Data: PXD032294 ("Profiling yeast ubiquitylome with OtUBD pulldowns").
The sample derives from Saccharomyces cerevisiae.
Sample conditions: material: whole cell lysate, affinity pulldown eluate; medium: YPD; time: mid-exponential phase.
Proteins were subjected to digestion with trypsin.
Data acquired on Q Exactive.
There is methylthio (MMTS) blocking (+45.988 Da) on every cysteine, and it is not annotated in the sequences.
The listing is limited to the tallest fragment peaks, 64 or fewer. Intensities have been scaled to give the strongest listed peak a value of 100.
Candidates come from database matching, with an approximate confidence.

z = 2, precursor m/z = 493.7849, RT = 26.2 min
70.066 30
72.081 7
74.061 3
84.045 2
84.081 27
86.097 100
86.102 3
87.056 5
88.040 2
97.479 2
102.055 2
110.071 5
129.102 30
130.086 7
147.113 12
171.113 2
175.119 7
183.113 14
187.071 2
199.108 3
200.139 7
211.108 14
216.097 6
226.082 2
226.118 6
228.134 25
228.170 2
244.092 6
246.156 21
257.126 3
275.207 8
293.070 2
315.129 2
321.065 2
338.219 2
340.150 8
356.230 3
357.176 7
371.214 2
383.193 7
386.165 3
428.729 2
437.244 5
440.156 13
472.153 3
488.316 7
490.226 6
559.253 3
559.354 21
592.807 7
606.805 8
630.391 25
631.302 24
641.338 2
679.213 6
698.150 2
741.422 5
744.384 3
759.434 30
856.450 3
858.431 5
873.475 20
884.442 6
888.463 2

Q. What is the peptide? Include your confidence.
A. LNEAANVKK
Confidence in the match: high, 99%

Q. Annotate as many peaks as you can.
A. 72.081 V immonium | 84.045 E-H2O immonium | 84.081 K-NH3 immonium | 86.097 L/I immonium | 87.056 N immonium | 102.055 E immonium | 129.102 y(1)-H2O | 130.086 y(1)-NH3 | 147.113 y(1) | 200.139 a(2) | 211.108 b(2)-NH3 | 216.097 int NE-CO | 226.082 int NE-H2O | 228.134 b(2) | 228.170 int VK | 244.092 int NE | 257.126 int AAN | 275.207 y(2) | 315.129 int NEA | 340.150 b(3)-NH3 | 357.176 b(3) | 371.214 y(7)-H2O++ | 386.165 int NEAA | 428.729 y(8)-NH3++ | 437.244 y(8)++ | 488.316 y(4) | 559.354 y(5) | 630.391 y(6) | 741.422 y(7)-H2O | 759.434 y(7) | 856.450 y(8)-NH3 | 873.475 y(8)